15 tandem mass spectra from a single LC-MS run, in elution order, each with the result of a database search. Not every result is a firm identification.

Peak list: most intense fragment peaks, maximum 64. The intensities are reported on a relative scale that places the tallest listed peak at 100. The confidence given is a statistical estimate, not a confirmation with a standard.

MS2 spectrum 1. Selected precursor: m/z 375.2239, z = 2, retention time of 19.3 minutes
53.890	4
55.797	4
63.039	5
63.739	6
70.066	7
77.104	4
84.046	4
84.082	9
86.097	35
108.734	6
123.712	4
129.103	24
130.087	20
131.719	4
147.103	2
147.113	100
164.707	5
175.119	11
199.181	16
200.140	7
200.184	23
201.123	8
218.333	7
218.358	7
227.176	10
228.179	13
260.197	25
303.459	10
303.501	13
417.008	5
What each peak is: no ion series assigned
Peptide candidates: unidentified
Neutral mass: 748.433 Da

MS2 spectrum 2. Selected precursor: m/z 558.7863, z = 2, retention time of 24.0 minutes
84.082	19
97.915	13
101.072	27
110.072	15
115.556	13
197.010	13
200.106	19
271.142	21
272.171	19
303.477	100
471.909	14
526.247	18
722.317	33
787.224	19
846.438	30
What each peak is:
846.438: y9
271.142: b3
84.082: imm. K-NH3
101.072: imm. Q
Peptide candidates:
1) AAQANGAESIGK (prob. 50%)
Neutral mass: 1115.558 Da

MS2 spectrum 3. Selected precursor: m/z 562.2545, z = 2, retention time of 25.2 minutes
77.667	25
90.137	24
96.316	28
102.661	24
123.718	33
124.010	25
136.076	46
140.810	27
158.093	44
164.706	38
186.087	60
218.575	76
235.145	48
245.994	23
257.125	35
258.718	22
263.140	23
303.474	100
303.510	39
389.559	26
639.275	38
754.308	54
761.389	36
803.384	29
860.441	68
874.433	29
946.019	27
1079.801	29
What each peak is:
639.275: y5
754.308: y6
186.087: b2
257.125: b3
803.384: y7-CH4SO
158.093: a2
Peptide candidates:
1) NAALDSTEM[Oxidation]R (prob. 75%)
Neutral mass: 1122.494 Da

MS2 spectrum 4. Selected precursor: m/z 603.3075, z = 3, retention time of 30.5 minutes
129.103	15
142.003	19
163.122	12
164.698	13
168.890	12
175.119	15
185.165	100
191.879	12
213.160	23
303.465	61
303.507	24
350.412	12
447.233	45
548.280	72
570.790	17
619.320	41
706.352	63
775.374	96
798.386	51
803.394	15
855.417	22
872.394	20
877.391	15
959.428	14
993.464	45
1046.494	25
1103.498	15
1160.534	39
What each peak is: no ion series assigned
Peptide candidates: not identified
Neutral mass: 1806.901 Da

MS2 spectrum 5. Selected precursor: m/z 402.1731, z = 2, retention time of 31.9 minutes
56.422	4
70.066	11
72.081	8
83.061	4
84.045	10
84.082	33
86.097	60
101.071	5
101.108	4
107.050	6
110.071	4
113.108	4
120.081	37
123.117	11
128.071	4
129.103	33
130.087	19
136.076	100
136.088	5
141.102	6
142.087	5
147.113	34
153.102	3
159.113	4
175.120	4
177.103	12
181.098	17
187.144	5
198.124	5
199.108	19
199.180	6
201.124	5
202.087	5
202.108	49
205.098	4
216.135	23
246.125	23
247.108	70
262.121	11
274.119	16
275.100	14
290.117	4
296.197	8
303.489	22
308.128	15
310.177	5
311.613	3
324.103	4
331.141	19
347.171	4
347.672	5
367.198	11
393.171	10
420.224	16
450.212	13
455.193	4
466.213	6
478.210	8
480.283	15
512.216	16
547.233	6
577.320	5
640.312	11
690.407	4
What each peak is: no ion series assigned
Peptide candidates: no confident match
Neutral mass: 802.332 Da

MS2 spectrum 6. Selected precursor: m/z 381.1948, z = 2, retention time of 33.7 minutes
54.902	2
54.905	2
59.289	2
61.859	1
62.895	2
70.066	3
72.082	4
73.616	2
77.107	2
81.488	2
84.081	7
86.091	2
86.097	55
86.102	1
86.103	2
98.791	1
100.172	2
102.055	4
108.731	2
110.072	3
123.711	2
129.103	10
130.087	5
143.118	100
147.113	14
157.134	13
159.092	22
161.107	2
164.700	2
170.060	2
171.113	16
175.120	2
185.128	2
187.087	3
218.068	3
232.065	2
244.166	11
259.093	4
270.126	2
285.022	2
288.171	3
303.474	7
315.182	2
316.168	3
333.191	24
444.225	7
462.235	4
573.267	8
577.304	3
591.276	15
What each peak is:
175.120: y1
333.191: y3
462.235: y4
591.276: y5
171.113: b2
315.182: y3-H2O
316.168: y3-NH3
444.225: y4-H2O
573.267: y5-H2O
143.118: a2
259.093: int EE
86.097: imm. L/I
102.055: imm. E
Peptide candidates:
1) IGEESAR (prob. 50%)
Neutral mass: 760.375 Da

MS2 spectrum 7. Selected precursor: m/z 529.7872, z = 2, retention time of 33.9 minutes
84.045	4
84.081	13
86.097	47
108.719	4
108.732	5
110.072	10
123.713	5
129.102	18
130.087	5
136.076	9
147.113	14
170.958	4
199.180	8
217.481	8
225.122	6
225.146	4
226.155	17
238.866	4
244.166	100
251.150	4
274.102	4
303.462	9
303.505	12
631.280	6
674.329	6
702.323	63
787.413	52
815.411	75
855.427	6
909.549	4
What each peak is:
147.113: y1
244.166: y2
702.323: b6
815.411: b7
129.102: y1-H2O
130.087: y1-NH3
226.155: y2-H2O
674.329: a6
787.413: a7
84.045: imm. E-H2O
84.081: imm. K-NH3
86.097: imm. L/I
Peptide candidates:
1) RAC[+58.0055]EIAIPK (prob. 90%)
Neutral mass: 1057.560 Da

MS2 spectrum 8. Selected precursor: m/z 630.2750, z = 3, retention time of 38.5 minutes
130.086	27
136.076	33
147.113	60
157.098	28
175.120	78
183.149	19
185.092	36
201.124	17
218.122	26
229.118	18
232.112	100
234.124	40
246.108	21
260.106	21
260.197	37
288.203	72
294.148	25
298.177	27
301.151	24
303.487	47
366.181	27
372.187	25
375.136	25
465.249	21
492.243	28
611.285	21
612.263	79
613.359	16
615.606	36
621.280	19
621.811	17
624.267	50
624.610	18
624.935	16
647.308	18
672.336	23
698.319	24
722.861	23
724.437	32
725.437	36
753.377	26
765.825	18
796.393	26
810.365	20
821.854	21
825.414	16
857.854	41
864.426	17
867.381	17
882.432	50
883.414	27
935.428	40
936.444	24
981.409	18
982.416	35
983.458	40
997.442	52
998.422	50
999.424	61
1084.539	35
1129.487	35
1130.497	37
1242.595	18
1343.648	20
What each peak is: no ion series assigned
Peptide candidates: unknown
Neutral mass: 1887.803 Da

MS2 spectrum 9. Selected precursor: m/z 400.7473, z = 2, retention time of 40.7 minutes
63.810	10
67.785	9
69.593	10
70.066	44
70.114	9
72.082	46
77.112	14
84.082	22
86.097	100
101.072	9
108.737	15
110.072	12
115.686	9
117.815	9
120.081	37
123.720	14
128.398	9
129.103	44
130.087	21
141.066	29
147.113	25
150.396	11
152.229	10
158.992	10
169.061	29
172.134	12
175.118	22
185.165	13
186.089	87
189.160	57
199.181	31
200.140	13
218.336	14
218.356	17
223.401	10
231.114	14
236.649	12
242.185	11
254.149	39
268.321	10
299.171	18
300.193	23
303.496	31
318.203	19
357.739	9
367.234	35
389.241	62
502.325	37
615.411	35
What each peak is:
147.113: y1
389.241: y3
502.325: y4
615.411: y5
186.089: b2
299.171: b3
129.103: y1-H2O
130.087: y1-NH3
242.185: y2-H2O
169.061: b2-NH3
84.082: imm. K-NH3
86.097: imm. L/I
101.072: imm. Q
Peptide candidates:
1) GQLIEIK (prob. 30%)
2) GQLLELK (prob. 30%)
The sequence fits with Ile and with Leu.
Neutral mass: 799.480 Da

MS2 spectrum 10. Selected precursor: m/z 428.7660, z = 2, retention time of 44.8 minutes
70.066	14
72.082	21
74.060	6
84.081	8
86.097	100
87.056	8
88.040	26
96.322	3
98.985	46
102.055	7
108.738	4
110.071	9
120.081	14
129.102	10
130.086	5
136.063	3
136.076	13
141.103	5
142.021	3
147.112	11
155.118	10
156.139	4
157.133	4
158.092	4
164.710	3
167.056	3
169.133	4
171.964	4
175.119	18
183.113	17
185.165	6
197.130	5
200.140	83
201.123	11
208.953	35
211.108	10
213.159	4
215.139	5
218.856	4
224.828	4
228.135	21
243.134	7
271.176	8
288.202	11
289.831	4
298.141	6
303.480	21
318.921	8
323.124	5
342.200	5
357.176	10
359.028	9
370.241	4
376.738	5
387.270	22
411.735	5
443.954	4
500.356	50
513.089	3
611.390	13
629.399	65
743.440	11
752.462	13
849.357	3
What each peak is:
175.119: y1
288.202: y2
387.270: y3
500.356: y4
629.399: y5
228.135: b2
357.176: b3
158.092: y1-NH3
271.176: y2-NH3
370.241: y3-NH3
611.390: y5-H2O
211.108: b2-NH3
87.056: a1
200.140: a2
185.165: int IV-CO
213.159: int IV
215.139: int LE-CO
243.134: int LE
342.200: int EIV
72.082: imm. V
86.097: imm. L/I
102.055: imm. E
Peptide candidates:
1) NLEIVLR (prob. 90%)
Modifications: none; Elemental formula: C38H69N11O11; Calculated monoisotopic mass: 855.5178 Da; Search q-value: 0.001; Species: Drosophila melanogaster; Neutral mass: 855.517 Da

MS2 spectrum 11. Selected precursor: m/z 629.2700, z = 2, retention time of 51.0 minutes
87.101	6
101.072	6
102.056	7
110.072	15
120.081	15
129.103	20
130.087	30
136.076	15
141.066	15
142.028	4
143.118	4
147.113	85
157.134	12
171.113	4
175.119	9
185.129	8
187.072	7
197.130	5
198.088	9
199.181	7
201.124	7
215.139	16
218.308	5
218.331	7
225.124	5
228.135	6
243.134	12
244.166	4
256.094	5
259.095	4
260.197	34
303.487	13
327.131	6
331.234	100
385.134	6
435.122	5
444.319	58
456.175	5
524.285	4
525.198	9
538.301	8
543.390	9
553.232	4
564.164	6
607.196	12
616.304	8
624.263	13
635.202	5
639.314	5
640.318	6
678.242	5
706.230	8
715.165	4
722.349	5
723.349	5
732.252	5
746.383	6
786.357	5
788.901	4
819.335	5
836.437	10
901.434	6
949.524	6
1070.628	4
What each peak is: no ion series assigned
Peptide candidates: no confident match
Neutral mass: 1256.525 Da

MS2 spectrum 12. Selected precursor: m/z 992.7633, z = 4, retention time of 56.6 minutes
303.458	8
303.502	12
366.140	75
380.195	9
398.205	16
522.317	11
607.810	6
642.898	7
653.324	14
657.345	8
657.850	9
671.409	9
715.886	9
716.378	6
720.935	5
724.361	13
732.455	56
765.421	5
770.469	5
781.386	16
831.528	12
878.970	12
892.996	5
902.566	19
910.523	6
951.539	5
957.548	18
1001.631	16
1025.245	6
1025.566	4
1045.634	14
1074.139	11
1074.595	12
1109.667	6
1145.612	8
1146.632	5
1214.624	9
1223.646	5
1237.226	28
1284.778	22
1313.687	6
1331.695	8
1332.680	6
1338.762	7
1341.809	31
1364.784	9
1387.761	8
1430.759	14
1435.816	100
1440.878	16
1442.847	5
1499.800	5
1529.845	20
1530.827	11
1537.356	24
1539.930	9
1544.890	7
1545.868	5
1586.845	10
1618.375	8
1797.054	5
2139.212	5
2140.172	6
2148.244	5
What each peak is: no ion series assigned
Peptide candidates: unassigned
Neutral mass: 3967.024 Da

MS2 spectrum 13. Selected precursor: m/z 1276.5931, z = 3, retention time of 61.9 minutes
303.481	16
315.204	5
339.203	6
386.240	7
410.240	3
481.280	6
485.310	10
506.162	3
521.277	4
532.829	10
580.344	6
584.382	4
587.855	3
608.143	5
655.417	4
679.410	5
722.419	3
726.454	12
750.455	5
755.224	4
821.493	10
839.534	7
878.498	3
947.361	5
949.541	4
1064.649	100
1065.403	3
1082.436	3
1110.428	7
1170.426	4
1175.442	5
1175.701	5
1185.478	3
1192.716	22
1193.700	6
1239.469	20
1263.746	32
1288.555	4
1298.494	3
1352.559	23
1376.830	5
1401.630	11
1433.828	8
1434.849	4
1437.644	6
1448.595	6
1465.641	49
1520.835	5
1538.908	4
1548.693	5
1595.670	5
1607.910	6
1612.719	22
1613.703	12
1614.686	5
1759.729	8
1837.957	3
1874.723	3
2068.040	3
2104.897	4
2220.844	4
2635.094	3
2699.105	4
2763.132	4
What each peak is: no ion series assigned
Peptide candidates: none found
Neutral mass: 3826.757 Da

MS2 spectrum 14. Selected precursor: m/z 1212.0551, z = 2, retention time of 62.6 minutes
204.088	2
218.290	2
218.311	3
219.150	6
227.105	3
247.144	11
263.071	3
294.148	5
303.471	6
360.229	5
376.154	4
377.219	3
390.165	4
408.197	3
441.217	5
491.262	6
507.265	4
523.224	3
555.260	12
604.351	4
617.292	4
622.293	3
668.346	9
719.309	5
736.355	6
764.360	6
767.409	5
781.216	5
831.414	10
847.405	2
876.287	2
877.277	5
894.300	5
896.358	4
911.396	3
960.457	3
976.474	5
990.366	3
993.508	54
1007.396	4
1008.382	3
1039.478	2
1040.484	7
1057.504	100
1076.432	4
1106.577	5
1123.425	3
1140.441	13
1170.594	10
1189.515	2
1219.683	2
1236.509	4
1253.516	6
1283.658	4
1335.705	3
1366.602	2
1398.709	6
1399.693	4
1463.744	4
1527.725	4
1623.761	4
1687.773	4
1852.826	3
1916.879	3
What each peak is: no ion series assigned
Peptide candidates: unidentified
Neutral mass: 2422.096 Da

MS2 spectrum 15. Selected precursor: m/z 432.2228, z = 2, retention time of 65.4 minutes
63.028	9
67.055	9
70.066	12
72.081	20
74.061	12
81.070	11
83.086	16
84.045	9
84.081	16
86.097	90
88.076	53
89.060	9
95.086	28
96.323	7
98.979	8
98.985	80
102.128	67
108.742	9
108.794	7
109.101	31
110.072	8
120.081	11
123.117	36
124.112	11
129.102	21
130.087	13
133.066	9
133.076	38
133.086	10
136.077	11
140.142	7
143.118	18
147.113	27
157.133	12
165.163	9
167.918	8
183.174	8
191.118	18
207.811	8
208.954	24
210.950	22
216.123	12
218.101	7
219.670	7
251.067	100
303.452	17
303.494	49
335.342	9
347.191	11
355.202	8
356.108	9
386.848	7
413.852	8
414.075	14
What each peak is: no ion series assigned
Peptide candidates: no peptide assigned
Neutral mass: 862.431 Da

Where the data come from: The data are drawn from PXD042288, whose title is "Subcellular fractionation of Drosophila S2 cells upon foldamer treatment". The specimen is from Drosophila melanogaster. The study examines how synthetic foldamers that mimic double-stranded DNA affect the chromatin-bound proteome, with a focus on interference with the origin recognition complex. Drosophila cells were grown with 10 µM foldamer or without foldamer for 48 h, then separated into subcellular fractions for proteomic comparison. Cells were separated with a subcellular protein fractionation kit with an adapted MNase step, then digested by iST with SP3. Peptides were run on nanoLC C18 with a 50-min gradient and DDA on a Q Exactive HF or Orbitrap Exploris 480. Recorded for this sample: material: cultured cells; medium: Schneider's Drosophila medium; time: 48 h. Digestion: trypsin. Instrument and fragmentation method: Q Exactive HF, HCD.